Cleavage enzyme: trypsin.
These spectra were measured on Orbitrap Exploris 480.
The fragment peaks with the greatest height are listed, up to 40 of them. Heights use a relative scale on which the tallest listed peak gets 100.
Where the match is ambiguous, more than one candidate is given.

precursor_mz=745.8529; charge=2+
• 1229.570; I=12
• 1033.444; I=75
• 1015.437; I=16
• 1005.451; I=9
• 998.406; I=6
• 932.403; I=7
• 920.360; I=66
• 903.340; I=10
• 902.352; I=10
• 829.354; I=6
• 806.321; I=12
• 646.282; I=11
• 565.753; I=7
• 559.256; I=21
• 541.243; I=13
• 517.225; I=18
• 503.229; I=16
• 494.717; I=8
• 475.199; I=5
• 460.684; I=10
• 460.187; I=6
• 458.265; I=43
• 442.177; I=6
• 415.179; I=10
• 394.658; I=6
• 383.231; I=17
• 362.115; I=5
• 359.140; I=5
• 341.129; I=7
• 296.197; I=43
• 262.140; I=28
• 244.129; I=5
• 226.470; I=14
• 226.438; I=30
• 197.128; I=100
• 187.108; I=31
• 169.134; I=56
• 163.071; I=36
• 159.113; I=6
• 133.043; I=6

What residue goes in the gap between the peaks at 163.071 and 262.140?
Delta = 99.069; match: valine (V) (residue mass 99.068).

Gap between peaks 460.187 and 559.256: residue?
The match is valine (V): gap 99.069, residue mass 99.068.

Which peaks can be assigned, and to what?
133.043 is Imm-C(cam); 159.113 is int VS-CO; 163.071 is y2; 169.134 is int PV-CO; 187.108 is int VS; 197.128 is int PV; 244.129 is y3-H2O; 262.140 is y3; 296.197 is int PVV; 341.129 is b3-H2O; 359.140 is b3; 362.115 is int SC[Carbamidomethyl]N; 383.231 is int PVVS; 442.177 is b4-H2O; 458.265 is y5; 460.187 is b4; 475.199 is int SC[Carbamidomethyl]NI; 541.243 is b5-H2O; 559.256 is b5; 646.282 is b6; 806.321 is b7; 902.352 is b8-H2O; 903.340 is b8-NH3; 920.360 is b8; 1005.451 is a9; 1015.437 is b9-H2O; 1033.444 is b9; 1229.570 is b11

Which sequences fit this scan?
TPC[Carbamidomethyl]TVSC[Carbamidomethyl]NIPVVSG
Certainty: 99%